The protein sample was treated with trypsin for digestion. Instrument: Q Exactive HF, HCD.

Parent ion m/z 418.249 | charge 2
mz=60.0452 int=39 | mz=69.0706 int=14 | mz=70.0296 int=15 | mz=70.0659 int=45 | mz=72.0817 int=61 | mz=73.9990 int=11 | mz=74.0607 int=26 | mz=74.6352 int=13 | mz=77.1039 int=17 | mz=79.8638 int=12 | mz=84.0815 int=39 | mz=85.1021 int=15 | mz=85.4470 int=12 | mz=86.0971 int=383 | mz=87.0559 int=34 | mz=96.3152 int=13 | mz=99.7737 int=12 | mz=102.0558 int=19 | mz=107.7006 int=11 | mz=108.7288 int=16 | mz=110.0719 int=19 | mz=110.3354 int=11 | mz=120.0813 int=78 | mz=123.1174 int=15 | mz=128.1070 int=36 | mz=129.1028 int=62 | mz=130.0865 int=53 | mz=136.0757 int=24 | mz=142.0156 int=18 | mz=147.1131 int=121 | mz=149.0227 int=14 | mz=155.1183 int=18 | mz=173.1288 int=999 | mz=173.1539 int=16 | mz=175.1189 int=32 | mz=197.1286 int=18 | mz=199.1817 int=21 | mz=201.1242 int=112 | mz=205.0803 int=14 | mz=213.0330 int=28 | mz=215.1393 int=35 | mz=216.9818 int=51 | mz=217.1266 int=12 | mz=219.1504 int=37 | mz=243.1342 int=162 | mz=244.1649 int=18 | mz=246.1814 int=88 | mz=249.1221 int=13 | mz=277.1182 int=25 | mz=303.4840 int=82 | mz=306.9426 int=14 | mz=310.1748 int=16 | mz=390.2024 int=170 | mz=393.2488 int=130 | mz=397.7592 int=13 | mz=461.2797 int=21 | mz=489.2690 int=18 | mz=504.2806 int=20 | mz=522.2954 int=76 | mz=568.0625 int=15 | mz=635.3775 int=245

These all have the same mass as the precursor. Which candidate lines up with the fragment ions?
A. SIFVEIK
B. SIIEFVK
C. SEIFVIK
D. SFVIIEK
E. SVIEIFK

B, SIIEFVK.

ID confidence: 99%
Ions assigned: y(1)+ 147.1131; y(2)+ 246.1814; y(3)+ 393.2488; y(4)+ 522.2954; y(5)+ 635.3775; b(2)+ 201.1242; y(1)-H2O+ 129.1028; y(1)-NH3+ 130.0865; y(4)-H2O+ 504.2806; a(1)+ 60.0452; a(2)+ 173.1288; IE-CO internal 215.1393; IE internal 243.1342; EF-CO internal 249.1221; EF internal 277.1182; IEF internal 390.2024; IEFV internal 489.2690; immonium V 72.0817; immonium K-NH3 84.0815; immonium L/I 86.0971; immonium E 102.0558; immonium F 120.0813